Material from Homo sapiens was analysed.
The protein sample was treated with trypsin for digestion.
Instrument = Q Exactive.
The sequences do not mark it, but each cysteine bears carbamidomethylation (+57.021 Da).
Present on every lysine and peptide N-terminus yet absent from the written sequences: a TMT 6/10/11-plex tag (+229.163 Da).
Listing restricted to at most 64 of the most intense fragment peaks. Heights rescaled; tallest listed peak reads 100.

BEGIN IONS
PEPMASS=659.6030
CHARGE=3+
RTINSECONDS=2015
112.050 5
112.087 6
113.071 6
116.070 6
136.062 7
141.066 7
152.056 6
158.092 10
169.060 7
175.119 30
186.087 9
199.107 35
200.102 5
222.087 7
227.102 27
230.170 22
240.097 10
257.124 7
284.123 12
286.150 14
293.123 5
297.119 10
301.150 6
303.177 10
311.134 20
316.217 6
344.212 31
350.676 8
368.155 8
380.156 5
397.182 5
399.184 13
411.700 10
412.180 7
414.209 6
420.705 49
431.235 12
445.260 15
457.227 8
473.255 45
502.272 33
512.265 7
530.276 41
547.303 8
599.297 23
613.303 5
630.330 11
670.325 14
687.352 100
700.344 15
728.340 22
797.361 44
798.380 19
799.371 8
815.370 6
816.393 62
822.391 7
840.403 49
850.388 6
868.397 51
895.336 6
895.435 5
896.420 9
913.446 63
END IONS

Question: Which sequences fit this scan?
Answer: NEGS(+79.97)ES(+79.97)APEGQAQQR
How sure: very strong

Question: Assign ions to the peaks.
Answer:
y1 +R: 175.12
y2 +Q: 303.18
y3 +Q: 431.24
y4 +A: 502.27
y5 +Q: 630.33
y6 +G: 687.35
y7 +E: 816.39
y8 +P: 913.45
y8^2: 457.23
b1 +N: 344.21
b2 +E: 473.26
b3 +G: 530.28
y1-NH3: 158.09
y2-NH3: 286.15
y3-NH3: 414.21
y5-NH3: 613.30
y6-NH3: 670.33
y7-H2O: 798.38
y7-NH3: 799.37
y8-H2O: 895.44
y8-NH3: 896.42
b3-H2O: 512.27
b4-H3PO4: 599.30
b5-H3PO4: 728.34
b6-H3PO4: 895.34
a1: 316.22
a2: 445.26
int(GQ): 186.09
int(PE-CO): 199.11
int(QA): 200.10
int(PE): 227.10
int(QQ): 257.12
int(PEG): 284.12
int(PEGQ): 412.18
Imm-R-NH3: 112.09
whole tag: 230.17